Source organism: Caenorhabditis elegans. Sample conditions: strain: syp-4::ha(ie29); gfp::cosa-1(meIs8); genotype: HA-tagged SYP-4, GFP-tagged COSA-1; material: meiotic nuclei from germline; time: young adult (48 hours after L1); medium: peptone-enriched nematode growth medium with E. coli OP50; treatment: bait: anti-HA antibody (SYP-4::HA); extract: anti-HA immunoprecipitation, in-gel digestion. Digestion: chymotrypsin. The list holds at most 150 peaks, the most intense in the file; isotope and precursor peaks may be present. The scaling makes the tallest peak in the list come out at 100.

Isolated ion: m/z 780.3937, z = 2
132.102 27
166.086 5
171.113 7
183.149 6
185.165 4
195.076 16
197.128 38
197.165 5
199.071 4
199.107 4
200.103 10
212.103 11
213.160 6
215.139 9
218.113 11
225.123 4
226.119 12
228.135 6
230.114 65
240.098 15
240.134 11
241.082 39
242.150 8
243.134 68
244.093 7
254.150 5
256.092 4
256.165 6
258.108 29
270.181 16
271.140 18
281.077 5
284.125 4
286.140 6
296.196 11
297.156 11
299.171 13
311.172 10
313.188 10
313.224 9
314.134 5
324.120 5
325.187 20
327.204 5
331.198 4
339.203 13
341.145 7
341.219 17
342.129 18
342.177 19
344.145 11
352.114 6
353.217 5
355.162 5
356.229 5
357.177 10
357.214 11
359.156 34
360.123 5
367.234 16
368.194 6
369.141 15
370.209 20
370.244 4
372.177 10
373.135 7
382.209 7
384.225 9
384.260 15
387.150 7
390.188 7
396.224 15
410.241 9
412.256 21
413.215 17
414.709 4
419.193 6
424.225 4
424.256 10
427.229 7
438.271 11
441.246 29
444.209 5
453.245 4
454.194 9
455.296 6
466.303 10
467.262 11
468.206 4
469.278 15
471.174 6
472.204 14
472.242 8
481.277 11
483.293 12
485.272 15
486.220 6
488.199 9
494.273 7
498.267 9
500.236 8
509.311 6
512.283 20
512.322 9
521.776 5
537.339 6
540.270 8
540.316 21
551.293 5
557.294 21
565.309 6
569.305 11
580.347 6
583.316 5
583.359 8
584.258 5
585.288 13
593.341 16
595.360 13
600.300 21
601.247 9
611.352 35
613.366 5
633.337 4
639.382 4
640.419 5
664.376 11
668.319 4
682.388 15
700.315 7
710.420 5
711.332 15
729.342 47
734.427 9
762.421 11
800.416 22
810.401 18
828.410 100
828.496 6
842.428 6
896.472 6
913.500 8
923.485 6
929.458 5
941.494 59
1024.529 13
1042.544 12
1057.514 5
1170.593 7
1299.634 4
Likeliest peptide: KDLGADEVITQEEL (confident)
Modified residues: none | Elemental formula: C66H110N16O27 | Share of listed intensity explained: 36% | Bond coverage: 10 of 13 | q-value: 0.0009 | From protein: Enoyl-[acyl-carrier-protein] reductase, mitochondrial (W09H1.5, O45903) | Taxon: Caenorhabditis elegans
Explained peaks: {"828.41": "b8", "243.13": "y2-H2O", "941.49": "b9", "729.34": "b7", "359.16": "internal TQE", "132.10": "y1", "800.42": "a8", "600.30": "b6", "810.40": "b8-H2O", "485.27": "b5", "369.14": "internal QEE-H2O", "711.33": "b7-H2O", "396.22": "b4-H2O", "1024.53": "b10-H2O", "339.20": "b3-H2O", "1042.54": "b10", "226.12": "b2-H2O", "467.26": "b5-H2O", "344.15": "internal DEV", "357.21": "b3", "357.18": "internal DLGA", "372.18": "y3-H2O", "488.20": "internal TQEE", "242.15": "internal LGA", "472.24": "internal ITQE", "913.50": "a9", "500.24": "y4-H2O", "390.19": "y3", "1170.59": "b11", "387.15": "internal QEE", "341.15": "internal TQE-H2O", "244.09": "internal GAD", "373.14": "internal GADE", "286.14": "internal DLG", "923.49": "b9-H2O", "521.78": "b10++", "1057.51": "y9-H2O", "414.71": "b8++", "1299.63": "b12"}